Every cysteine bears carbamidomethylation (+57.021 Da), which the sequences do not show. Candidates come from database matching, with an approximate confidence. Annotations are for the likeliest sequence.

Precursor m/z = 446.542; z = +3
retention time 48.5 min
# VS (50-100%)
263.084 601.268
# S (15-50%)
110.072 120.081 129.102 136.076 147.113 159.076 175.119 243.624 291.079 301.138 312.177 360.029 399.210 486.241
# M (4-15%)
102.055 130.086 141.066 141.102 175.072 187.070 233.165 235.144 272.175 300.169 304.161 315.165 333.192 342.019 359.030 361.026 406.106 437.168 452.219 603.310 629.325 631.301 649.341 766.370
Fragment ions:
y1 +K 147.11
y6 603.31
y7 +Y 766.37
y8++ +H 452.22
b2 +DA 187.07
y1-H2O 129.10
y1-NH3 130.09
a2 159.08
imm(E) 102.06
imm(H) 110.07
imm(F) 120.08
imm(Y) 136.08
Candidates, best first:
#1 DATFHYGEQAAK [highly likely]
PTMs: none | Chemical formula: C59H84N16O20 | Calculated monoisotopic mass: 1336.6048 Da | Explained intensity: 28% | Protein: Immunoglobulin superfamily member 3 (Igsf3, Q6ZQA6) | Neutral mass: 1336.604 Da | Residues the ladder does not order: D1-A2, T3-F4, G7-A11

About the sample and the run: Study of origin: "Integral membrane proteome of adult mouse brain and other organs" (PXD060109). Sample species: Mus musculus. Recorded for this sample: genotype: wild type; material: intestine; extract: integral membrane fraction (carbonate-extracted); time: adult. Cleavage enzyme: trypsin.